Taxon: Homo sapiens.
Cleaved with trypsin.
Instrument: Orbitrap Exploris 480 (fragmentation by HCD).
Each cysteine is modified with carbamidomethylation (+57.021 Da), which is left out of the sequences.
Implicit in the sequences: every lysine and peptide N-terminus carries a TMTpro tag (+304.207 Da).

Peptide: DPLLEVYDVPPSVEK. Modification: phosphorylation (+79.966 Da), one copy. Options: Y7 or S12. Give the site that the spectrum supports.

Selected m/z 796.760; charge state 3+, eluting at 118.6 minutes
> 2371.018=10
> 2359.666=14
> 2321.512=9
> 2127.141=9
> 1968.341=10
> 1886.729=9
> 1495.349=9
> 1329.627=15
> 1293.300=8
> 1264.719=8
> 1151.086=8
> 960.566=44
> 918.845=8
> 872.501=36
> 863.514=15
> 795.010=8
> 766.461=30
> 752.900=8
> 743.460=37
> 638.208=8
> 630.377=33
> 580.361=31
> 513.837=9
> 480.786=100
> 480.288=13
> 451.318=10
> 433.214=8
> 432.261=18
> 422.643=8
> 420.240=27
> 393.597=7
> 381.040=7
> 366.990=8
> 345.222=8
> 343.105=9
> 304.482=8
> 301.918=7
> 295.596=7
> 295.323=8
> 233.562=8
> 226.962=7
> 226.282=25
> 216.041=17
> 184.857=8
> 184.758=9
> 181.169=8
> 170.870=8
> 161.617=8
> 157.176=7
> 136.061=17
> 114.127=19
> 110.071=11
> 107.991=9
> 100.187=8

The location is Y7: DPLLEVY(+79.97)DVPPSVEK. Supporting ion data: y6(2+) at 480.786, y4 at 766.461 and y6 at 960.566. Fit: Y7, not S12.

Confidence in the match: confident
Ions assigned: Y(ph) immonium at 216.041 | int. VY(+79.97) at 343.105 | b1 at 420.240 | y5(2+) at 432.261 | y1 at 451.318 | y6(2+) at 480.786 | y2 at 580.361 | b3 at 630.377 | b4 at 743.460 | y4 at 766.461 | y5 at 863.514 | b5 at 872.501 | y6 at 960.566 | b8 at 1329.627